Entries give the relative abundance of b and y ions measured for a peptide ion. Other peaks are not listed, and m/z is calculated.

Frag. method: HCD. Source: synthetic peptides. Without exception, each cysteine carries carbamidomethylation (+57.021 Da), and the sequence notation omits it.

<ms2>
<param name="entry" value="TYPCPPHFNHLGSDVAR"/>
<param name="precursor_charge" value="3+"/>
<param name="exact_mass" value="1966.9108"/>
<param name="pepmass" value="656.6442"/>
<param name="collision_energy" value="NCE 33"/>
<productMz>175.119 246.156 265.118 345.224 427.728 484.749 547.283 558.283 604.305 626.813 675.339 717.389 723.865 803.881 852.407 854.448 968.491 1115.559 1252.618 1349.671 1446.724</productMz>
<intensity>7 1 7 10 2 1 1 1 18 25 18 8 100 8 9 6 7 8 6 6 6</intensity>
<label>"y1" "y2" "b2" "y3" "y8²⁺" "y9²⁺" "y5" "y10²⁺" "y6" "y11²⁺" "y12²⁺" "y7" "y13²⁺" "y14²⁺" "y15²⁺" "y8" "y9" "y10" "y11" "y12" "y13"</label>
</ms2>

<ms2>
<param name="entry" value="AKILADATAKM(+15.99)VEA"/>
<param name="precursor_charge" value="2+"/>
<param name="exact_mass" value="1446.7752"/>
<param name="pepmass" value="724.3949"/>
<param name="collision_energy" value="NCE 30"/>
<productMz>200.139 219.098 313.223 318.166 342.208 426.307 428.250 465.201 497.345 565.816 593.296 615.350 679.871 683.409 688.876 765.381 784.456 836.418 855.493 951.445 983.588 1022.482 1130.624 1135.566 1229.692 1248.650</productMz>
<intensity>74 9 31 9 11 31 6 17 100 49 29 46 77 46 17 31 6 9 20 80 46 11 14 14 9 9</intensity>
<label>"b2" "y2" "b3" "y3" "b7²⁺" "b4" "b9²⁺" "y4" "b5" "b11²⁺" "y5" "b12²⁺" "b13²⁺" "b7" "y13²⁺" "y7" "b8" "y8" "b9" "y9" "b10" "y10" "b11" "y11" "b12" "y12"</label>
</ms2>

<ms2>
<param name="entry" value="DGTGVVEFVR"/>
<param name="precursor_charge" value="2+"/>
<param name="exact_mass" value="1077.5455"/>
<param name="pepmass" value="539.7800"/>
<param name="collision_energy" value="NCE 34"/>
<productMz>173.056 175.119 274.103 274.187 325.187 331.125 421.256 430.193 529.262 550.298 649.367 748.435 805.457 906.504 963.526</productMz>
<intensity>8 19 6 4 1 7 18 5 1 38 100 24 47 8 3</intensity>
<label>"b2" "y1" "b3" "y2" "y5²⁺" "b4" "y3" "b5" "b6" "y4" "y5" "y6" "y7" "y8" "y9"</label>
</ms2>

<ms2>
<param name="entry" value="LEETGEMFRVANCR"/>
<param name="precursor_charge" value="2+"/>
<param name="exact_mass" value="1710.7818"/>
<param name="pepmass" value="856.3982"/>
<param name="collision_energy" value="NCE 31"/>
<productMz>175.119 243.134 335.150 372.177 449.193 461.737 473.224 520.230 527.258 530.246 591.779 619.298 620.290 659.288 670.814 735.335 769.342 775.399 790.329 799.856 922.468 937.397 1053.508 1093.498 1192.567 1263.604 1377.647 1537.677</productMz>
<intensity>29 41 6 13 11 4 3 21 43 3 3 22 16 5 99 100 3 2 4 9 2 2 2 9 5 7 11 11</intensity>
<label>"y1" "b2" "y2" "b3" "y3" "y7²⁺" "b4" "y4" "y8²⁺" "b5" "y9²⁺" "y5" "y10²⁺" "b6" "y11²⁺" "y12²⁺" "b13²⁺" "y6" "b7" "y13²⁺" "y7" "b8" "y8" "b9" "b10" "b11" "b12" "b13"</label>
</ms2>